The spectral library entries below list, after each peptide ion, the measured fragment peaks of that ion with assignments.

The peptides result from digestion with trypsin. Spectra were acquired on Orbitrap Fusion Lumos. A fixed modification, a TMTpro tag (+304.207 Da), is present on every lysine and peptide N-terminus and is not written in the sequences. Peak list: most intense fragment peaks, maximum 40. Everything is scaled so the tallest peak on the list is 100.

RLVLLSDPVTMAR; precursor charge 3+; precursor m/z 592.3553
175.1185/10 (y1), 226.8173/9, 231.1605/4 (b1++), 298.1753/4 (internal PVT), 337.6857/4 (y6++), 379.7817/7, 393.7787/5 (b4++), 436.3232/4,
450.3211/5 (b5++), 478.2426/9 (y4), 493.8381/4 (b6++), 515.3572/7, 542.3443/4 (b7-H2O++), 551.3500/67 (b7++), 557.3722/7 (b2-NH3), 577.3089/3 (y5),
599.8748/9 (b8++), 649.4106/10 (b9++), 656.4396/13 (b3-NH3), 657.3376/4 (y6-NH3), 674.3635/100 (y6), 690.9286/8 (b10-H2O++), 699.9339/6 (b10++), 769.5236/9 (b4-NH3),
789.3876/5 (y7), 798.9492/4, 807.4604/26, 807.9604/42, 809.9673/10, 822.4590/5, 876.4210/9 (y8), 940.5566/12,
941.5574/16, 945.5681/4, 989.5060/6 (y9), 1022.5586/7, 1023.5542/9, 1101.6930/6 (b7), 1102.5834/5 (y10), 1314.7385/4 (y12)
Confidence: 0.99

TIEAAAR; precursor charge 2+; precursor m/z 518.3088
158.0921/3 (y1-NH3), 175.1187/15 (y1), 226.8192/7, 229.1294/5 (y2-NH3), 232.1768/2, 233.1795/2, 246.1561/1 (y2), 300.1672/2 (y3-NH3),
305.2143/2 (whole tag), 314.1707/1 (internal IEA), 317.1924/2 (y3), 323.2249/2, 324.6980/2, 360.2162/3, 371.2012/2 (y4-NH3), 388.2295/17 (y4),
396.2746/1, 406.2615/5 (b1), 447.2872/2, 500.2442/2 (y5-NH3), 509.3035/4 (prec-H2O++), 620.3914/1 (a3), 630.3583/4 (y6), 648.3879/16 (b3),
719.4272/13 (b4), 731.4053/3, 762.4670/1 (a5), 785.4141/2, 790.4622/11 (b5), 803.4380/4, 804.4416/4, 857.4508/10,
858.4515/12, 874.4749/55, 875.4740/100, 879.4853/20, 902.4688/2, 903.4709/5, 904.4725/6, 907.4803/1
Confidence: 0.99

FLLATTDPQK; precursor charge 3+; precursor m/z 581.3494
136.0755/24, 226.1187/9 (internal PQ), 226.8216/52, 230.1695/7, 233.1793/7, 281.6790/9 (y2-NH3++), 305.2145/15 (whole tag), 323.2245/9,
330.2050/13 (y3-NH3++), 338.2141/11, 338.7183/50 (y3++), 350.1989/9, 356.1446/10, 362.2372/8, 388.2874/8, 394.2519/8,
433.2731/11, 451.2802/7, 451.3194/100 (y1), 452.2816/32 (b1), 468.2778/17, 475.3205/18, 524.7958/31, 544.3398/13,
546.3561/10, 562.3503/44 (y2-NH3), 564.4039/20, 565.3657/73 (b2), 579.3781/26 (y2), 670.4244/14, 674.4118/23, 676.4291/72 (y3),
678.4498/72 (b3), 707.4057/9, 725.4147/12, 726.3674/8, 749.4882/40 (b4), 832.5229/9 (b5-H2O), 1048.5878/18, 1066.6132/15 (b7)
Confidence: 0.99

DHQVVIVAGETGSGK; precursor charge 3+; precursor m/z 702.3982
226.8219/12, 233.1802/2, 287.6670/6, 305.2143/3 (whole tag), 329.1845/7, 342.6806/3, 343.1827/72 (b3++), 378.7194/11,
383.7119/3 (b4-H2O++), 392.2152/3, 392.7169/90 (b4++), 420.2415/4 (b1), 428.2536/16, 441.7491/5 (y6++), 442.2511/100 (b5++), 451.3199/9 (y1),
484.7960/7, 498.7933/31 (b6++), 508.3410/14 (y2), 548.3264/7 (b7++), 557.2996/11 (b2), 583.8473/3 (b8++), 595.3737/11 (y3), 612.3566/2 (b9++),
652.3948/19 (y4), 685.3571/7 (b3), 693.3872/2, 753.4417/14 (y5), 784.4258/8 (b4), 882.4869/3 (y6), 883.4952/10 (b5), 921.4925/3 (y7-H2O),
939.5046/15 (y7), 992.5388/3 (y8-H2O), 996.5800/4 (b6), 1010.5416/10 (y8), 1095.6523/2 (b7), 1109.6115/4 (y9), 1242.6294/2, 1243.6427/3
Confidence: 0.99